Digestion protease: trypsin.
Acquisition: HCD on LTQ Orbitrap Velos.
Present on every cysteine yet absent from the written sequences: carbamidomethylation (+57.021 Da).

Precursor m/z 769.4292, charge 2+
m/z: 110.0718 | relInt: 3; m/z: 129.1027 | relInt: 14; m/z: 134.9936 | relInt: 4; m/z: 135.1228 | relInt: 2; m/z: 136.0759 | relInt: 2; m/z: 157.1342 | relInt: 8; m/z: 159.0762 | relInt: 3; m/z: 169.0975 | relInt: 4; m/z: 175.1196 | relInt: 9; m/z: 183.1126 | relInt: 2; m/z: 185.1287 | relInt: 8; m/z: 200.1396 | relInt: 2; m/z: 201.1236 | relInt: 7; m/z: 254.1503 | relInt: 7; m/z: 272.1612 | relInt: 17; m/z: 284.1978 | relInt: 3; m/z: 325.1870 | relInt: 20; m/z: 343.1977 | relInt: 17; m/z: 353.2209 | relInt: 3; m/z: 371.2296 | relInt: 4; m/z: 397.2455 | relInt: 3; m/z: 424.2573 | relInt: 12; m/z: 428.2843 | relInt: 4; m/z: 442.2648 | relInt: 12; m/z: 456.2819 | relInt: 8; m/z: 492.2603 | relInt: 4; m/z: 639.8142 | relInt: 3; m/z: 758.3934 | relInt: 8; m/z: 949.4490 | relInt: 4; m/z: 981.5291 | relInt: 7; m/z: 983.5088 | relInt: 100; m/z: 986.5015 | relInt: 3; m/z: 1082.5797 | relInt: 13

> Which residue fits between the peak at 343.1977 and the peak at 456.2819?
The match is leucine or isoleucine (L/I): gap 113.0842, residue mass 113.0841.

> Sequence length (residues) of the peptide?
Its length is 15 residues.

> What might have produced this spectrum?
AISALVPQGGPVLCR
ID confidence: 99%

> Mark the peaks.
157.1342 a2+; 159.0762 int(SA); 175.1196 y1+; 183.1126 int(IS-H2O); 185.1287 b2+; 201.1236 int(IS); 254.1503 b3-H2O+; 272.1612 b3+; 284.1978 int(ALV); 325.1870 b4-H2O+; 343.1977 b4+; 371.2296 int(SALV); 428.2843 a5+; 456.2819 b5+; 492.2603 y9++; 758.3934 y7+; 983.5088 y9+; 1082.5797 y10+

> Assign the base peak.
m/z 983.5088 is labelled y9+, which refers to the last 9 residues (PQGGPVLCR), charge 1+.

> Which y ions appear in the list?
y1, y7, y9 and y10.